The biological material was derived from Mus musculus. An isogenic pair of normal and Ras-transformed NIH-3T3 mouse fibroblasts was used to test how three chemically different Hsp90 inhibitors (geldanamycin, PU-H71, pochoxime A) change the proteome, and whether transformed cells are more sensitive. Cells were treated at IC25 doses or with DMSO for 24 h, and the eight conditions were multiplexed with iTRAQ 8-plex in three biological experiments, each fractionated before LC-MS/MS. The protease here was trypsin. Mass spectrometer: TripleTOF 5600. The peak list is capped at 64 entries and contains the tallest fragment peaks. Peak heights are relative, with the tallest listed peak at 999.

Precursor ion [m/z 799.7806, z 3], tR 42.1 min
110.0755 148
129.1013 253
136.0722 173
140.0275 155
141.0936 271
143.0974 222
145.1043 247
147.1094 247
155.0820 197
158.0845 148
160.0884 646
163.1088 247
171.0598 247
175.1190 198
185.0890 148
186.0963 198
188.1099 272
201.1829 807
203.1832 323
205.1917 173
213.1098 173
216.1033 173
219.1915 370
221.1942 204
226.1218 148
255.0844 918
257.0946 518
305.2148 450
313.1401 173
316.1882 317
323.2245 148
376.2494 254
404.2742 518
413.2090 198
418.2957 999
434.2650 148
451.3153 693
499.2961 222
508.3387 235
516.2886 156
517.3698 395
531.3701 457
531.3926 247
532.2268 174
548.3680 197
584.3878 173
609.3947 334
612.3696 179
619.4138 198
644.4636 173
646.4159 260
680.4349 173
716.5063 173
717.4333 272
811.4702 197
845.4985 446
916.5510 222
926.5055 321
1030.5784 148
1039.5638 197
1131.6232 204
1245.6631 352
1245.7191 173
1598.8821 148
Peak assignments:
451.3153 → y1 +K[+304.2054]
508.3387 → y2 +G
609.3947 → y3 +T
680.4349 → y4 +A
811.4702 → y5 +M
926.5055 → y6 +D
1039.5638 → y7 +I
404.2742 → b1 +[+304.2054]-V
517.3698 → b2 +L
646.4159 → b3 +E
717.4333 → b4 +A
845.4985 → b5 +Q
916.5510 → b6 +A
1030.5784 → b7 +N
1131.6232 → b8 +T
1245.6631 → b10 +GG
Ranking:
1. [+304.2054]-VLEAQANTGGIIDMATGK[+304.2054] (99%)
PTMs: an iTRAQ 8-plex tag on the N-terminus and an iTRAQ 8-plex tag on K18
Formula: C89[13C]14H177N27[15N]2O33S
Calculated mass: 2396.3195 Da
Precursor mass error: +0.2 ppm
Explained intensity: 27%
Cleavages seen: 16 of 17
Species: Mus musculus
Neutral mass: 2396.320 Da
Order not shown by the fragments: none